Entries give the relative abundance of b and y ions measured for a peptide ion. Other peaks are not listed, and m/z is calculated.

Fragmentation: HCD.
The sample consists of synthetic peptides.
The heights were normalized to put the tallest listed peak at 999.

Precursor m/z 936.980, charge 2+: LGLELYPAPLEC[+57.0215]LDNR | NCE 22
- 284.20 | 10 [b3]
- 289.16 | 20 [y2]
- 413.24 | 110 [b4]
- 526.32 | 120 [b5]
- 592.79 | 30 [y10^2]
- 674.32 | 60 [y11^2]
- 677.30 | 20 [y5]
- 689.39 | 430 [b6]
- 730.86 | 10 [y12^2]
- 786.44 | 20 [b7]
- 795.39 | 10 [y13^2]
- 806.35 | 10 [y6]
- 851.93 | 20 [y14^2]
- 857.48 | 70 [b8]
- 1016.48 | 130 [y8]
- 1087.52 | 30 [y9]
- 1184.57 | 999 [y10]
- 1347.64 | 210 [y11]
- 1460.72 | 40 [y12]

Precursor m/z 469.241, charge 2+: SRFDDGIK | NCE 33
- 147.11 | 559 [y1]
- 244.14 | 50 [b2]
- 260.20 | 40 [y2]
- 317.22 | 240 [y3]
- 432.25 | 100 [y4]
- 506.24 | 220 [b4]
- 547.27 | 20 [y5]
- 621.26 | 599 [b5]
- 678.28 | 999 [b6]
- 694.34 | 60 [y6]
- 791.37 | 300 [b7]

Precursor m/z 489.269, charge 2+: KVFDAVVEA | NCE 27
- 219.10 | 210 [y2]
- 228.17 | 20 [b2]
- 318.17 | 100 [y3]
- 330.69 | 20 [b6^2]
- 375.24 | 30 [b3]
- 380.22 | 60 [b7^2]
- 444.74 | 10 [b8^2]
- 490.27 | 60 [b4]
- 561.30 | 160 [b5]
- 660.37 | 999 [b6]
- 759.44 | 899 [b7]
- 888.48 | 210 [b8]

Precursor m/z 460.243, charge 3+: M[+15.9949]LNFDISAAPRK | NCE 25
- 147.11 | 20 [y1]
- 200.64 | 50 [y3^2]
- 236.16 | 120 [y4^2]
- 261.13 | 240 [b2]
- 271.67 | 140 [y5^2]
- 315.19 | 629 [y6^2]
- 371.73 | 370 [y7^2]
- 375.17 | 100 [b3]
- 400.27 | 629 [y3]
- 429.25 | 320 [y8^2]
- 471.30 | 509 [y4]
- 502.78 | 340 [y9^2]
- 522.24 | 90 [b4]
- 542.34 | 639 [y5]
- 559.80 | 999 [y10^2]
- 616.34 | 290 [y11^2]
- 629.37 | 869 [y6]
- 637.27 | 440 [b5]
- 742.46 | 90 [y7]
- 750.35 | 70 [b6]
- 837.38 | 20 [b7]
- 857.48 | 100 [y8]
- 1004.55 | 10 [y9]

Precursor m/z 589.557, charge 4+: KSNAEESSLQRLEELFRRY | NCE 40
- 182.08 | 196 [y1]
- 216.13 | 109 [b2]
- 338.18 | 217 [y2]
- 377.72 | 630 [y5^2]
- 401.21 | 43 [b4]
- 442.24 | 413 [y6^2]
- 470.59 | 43 [y10^3]
- 506.76 | 43 [y7^2]
- 530.26 | 43 [b5]
- 563.31 | 130 [y8^2]
- 566.31 | 434 [y13^3]
- 609.32 | 521 [y14^3]
- 641.35 | 87 [y4]
- 652.34 | 348 [y15^3]
- 676.02 | 630 [y16^3]
- 714.03 | 565 [y17^3]
- 743.04 | 999 [y18^3]
- 754.44 | 130 [y5]
- 761.93 | 65 [y11^2]
- 805.44 | 152 [y12^2]
- 848.96 | 348 [y13^2]
- 857.93 | 65 [b15^2]
- 883.48 | 217 [y6]
- 913.48 | 326 [y14^2]
- 978.00 | 282 [y15^2]
- 1013.52 | 282 [y16^2]

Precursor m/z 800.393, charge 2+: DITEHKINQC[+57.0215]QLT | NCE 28
- 120.07 | 50 [y1]
- 229.12 | 300 [b2]
- 233.15 | 110 [y2]
- 330.17 | 160 [b3]
- 361.21 | 90 [y3]
- 459.21 | 30 [b4]
- 476.25 | 20 [b8^2]
- 521.24 | 160 [y4]
- 540.28 | 60 [b9^2]
- 571.29 | 120 [y9^2]
- 596.27 | 230 [b5]
- 620.29 | 270 [b10^2]
- 635.81 | 80 [y10^2]
- 649.30 | 50 [y5]
- 684.32 | 999 [b11^2]
- 686.34 | 270 [y11^2]
- 724.36 | 280 [b6]
- 740.86 | 949 [b12^2]
- 742.88 | 90 [y12^2]
- 763.34 | 60 [y6]
- 837.45 | 300 [b7]
- 876.42 | 20 [y7]
- 951.49 | 160 [b8]
- 1004.52 | 120 [y8]
- 1079.55 | 180 [b9]
- 1141.58 | 120 [y9]
- 1239.58 | 100 [b10]
- 1270.62 | 30 [y10]
- 1367.64 | 30 [b11]
- 1371.67 | 20 [y11]

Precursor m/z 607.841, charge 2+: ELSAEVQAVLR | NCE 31
- 175.12 | 150 [y1]
- 243.13 | 230 [b2]
- 288.20 | 180 [y2]
- 330.17 | 50 [b3]
- 343.22 | 30 [y6^2]
- 387.27 | 130 [y3]
- 401.20 | 30 [b4]
- 443.26 | 20 [y8^2]
- 458.31 | 320 [y4]
- 486.78 | 10 [y9^2]
- 530.25 | 40 [b5]
- 586.37 | 689 [y5]
- 629.31 | 10 [b6]
- 685.44 | 759 [y6]
- 814.48 | 609 [y7]
- 885.52 | 360 [y8]
- 972.55 | 999 [y9]

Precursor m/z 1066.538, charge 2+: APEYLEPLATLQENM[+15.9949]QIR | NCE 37
- 169.10 | 571 [b2]
- 175.12 | 224 [y1]
- 288.20 | 61 [y2]
- 298.14 | 999 [b3]
- 416.26 | 122 [y3]
- 461.20 | 428 [b4]
- 574.29 | 163 [b5]
- 677.34 | 82 [y5]
- 703.33 | 143 [b6]
- 806.38 | 61 [y6]
- 913.47 | 20 [b8]
- 934.44 | 102 [y7]
- 1047.53 | 82 [y8]
- 1148.57 | 143 [y9]
- 1219.61 | 82 [y10]
- 1332.69 | 41 [y11]
- 1429.75 | 326 [y12]
- 1558.79 | 82 [y13]
- 1671.87 | 20 [y14]

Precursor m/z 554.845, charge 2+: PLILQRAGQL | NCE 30
- 132.10 | 50 [y1]
- 211.14 | 989 [b2]
- 260.16 | 10 [y2]
- 324.23 | 310 [b3]
- 361.24 | 20 [b6^2]
- 388.22 | 10 [y4]
- 393.24 | 10 [y7^2]
- 425.27 | 20 [b8^2]
- 437.31 | 50 [b4]
- 449.78 | 20 [y8^2]
- 489.30 | 120 [b9^2]
- 506.32 | 10 [y9^2]
- 544.32 | 120 [y5]
- 565.37 | 20 [b5]
- 672.38 | 380 [y6]
- 721.47 | 40 [b6]
- 785.46 | 829 [y7]
- 792.51 | 30 [b7]
- 849.53 | 40 [b8]
- 898.55 | 999 [y8]
- 977.59 | 30 [b9]
- 1011.63 | 250 [y9]